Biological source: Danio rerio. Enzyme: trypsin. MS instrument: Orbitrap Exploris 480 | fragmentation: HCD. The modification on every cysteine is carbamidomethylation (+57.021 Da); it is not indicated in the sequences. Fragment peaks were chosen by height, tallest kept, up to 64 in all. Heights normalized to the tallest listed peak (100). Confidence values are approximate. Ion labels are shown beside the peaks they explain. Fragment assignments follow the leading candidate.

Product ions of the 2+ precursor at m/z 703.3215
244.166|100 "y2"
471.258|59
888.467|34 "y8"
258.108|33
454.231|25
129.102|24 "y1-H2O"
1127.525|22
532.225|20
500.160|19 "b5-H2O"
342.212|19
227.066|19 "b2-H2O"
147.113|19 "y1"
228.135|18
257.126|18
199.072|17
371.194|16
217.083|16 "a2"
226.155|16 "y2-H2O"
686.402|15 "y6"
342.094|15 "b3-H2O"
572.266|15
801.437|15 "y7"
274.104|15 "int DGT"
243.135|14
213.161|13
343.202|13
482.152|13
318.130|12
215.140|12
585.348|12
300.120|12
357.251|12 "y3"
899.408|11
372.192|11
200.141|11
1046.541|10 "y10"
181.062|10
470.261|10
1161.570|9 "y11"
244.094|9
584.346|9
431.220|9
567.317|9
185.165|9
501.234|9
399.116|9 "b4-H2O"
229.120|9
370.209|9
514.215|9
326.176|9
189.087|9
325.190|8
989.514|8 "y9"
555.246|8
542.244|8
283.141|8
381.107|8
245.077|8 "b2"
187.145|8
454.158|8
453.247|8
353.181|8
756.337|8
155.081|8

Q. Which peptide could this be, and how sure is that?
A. EDDGTSDTIDIPK
Certainty: 99%